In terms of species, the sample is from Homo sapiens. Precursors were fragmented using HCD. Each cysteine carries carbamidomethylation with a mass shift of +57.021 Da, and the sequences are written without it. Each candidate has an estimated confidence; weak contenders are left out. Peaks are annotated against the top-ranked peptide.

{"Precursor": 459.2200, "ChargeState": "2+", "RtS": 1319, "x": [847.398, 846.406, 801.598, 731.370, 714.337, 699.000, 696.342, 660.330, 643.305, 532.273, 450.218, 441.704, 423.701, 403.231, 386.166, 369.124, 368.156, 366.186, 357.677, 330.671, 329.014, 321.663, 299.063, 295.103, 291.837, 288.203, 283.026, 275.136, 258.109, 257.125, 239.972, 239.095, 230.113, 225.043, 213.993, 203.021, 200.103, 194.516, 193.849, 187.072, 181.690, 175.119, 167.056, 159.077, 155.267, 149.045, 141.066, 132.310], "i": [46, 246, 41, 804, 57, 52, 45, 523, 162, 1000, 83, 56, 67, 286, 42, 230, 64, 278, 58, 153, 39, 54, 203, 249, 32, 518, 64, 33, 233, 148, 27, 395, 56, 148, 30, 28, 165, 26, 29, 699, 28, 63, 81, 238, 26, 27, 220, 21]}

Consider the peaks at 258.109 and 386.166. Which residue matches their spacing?
Measured gap 128.057 versus residue mass 128.059: a match to glutamine (Q).

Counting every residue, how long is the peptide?
It has 8 residues.

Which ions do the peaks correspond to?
[(175.119, "y1 +R"), (288.203, "y2 +L"), (403.231, "y3 +D"), (532.273, "y4 +E"), (660.330, "y5 +Q"), (330.671, "y5^2"), (731.370, "y6 +A"), (366.186, "y6^2"), (423.701, "y7^2 +D"), (187.072, "b2 +AD"), (258.109, "b3 +A"), (386.166, "b4 +Q"), (643.305, "y5-17"), (321.663, "y5-18^2"), (714.337, "y6-17"), (357.677, "y6-17^2"), (368.156, "b4-18"), (159.077, "a2"), (230.113, "a3"), (450.218, "p-18^2"), (200.103, "internal AQ")]

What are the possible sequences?
ADAQEDLR [0.99]

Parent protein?
Protein kinase C and casein kinase substrate in neurons protein 1 (PACSIN1, Q9BY11), residues 278 to 285.

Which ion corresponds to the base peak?
That's y4 at m/z 532.273, in other words the last 4 residues (EDLR), charge 1+.

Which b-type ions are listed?
b2, b3 and b4.